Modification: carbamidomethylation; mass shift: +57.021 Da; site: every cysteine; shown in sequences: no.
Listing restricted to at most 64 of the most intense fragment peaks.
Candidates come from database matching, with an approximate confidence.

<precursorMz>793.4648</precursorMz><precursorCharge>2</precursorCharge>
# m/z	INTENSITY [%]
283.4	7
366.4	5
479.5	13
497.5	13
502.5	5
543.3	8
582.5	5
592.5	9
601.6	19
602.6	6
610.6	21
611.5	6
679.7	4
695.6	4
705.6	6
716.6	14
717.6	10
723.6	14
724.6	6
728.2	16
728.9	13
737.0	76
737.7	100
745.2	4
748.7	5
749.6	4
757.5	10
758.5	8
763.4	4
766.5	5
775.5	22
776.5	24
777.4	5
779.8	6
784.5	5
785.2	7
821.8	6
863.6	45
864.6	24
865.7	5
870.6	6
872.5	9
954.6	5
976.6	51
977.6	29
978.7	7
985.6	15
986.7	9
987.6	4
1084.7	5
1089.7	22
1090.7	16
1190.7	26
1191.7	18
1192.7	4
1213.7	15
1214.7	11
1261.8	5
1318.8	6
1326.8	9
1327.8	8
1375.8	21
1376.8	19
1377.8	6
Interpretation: IPGGATLIFDVELIK (prob. 99%)
PTMs: none
Theoretical neutral mass: 1584.9127 Da
Precursor error: +1.5 ppm
Matched intensity: 67%
Protein match: peptidylprolyl isomerase (CHLRE_11g479050v5, A8J746)
Residues: 125-139
Peak annotations:
479.5	b6-H2O
497.5	b6
502.5	y4
582.5	a7
592.5	b7-H2O
601.6	y5
602.6	y5 M+1
610.6	b7
611.5	b7 M+1
695.6	a8
705.6	b8-H2O
716.6	y6
723.6	b8
724.6	b8 M+1
728.2	y14-H2O²⁺
737.0	y14²⁺
784.5	precursor-H2O²⁺
863.6	y7
864.6	y7 M+1
870.6	b9
976.6	y8
977.6	y8 M+1
985.6	b10
986.7	b10 M+1
1084.7	b11
1089.7	y9
1090.7	y9 M+1
1190.7	y10
1191.7	y10 M+1
1213.7	b12
1214.7	b12 M+1
1261.8	y11
1318.8	y12
1326.8	b13
1327.8	b13 M+1
1375.8	y13
1376.8	y13 M+1

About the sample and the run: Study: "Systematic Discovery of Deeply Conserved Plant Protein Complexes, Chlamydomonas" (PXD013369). Sample source (organism): Chlamydomonas reinhardtii. Experimental condition: run type: fraction series; material: whole cells; fraction: 50. The protease used was trypsin. Peptides were fragmented with CID. Expect fragment mass errors of up to 0.5 m/z.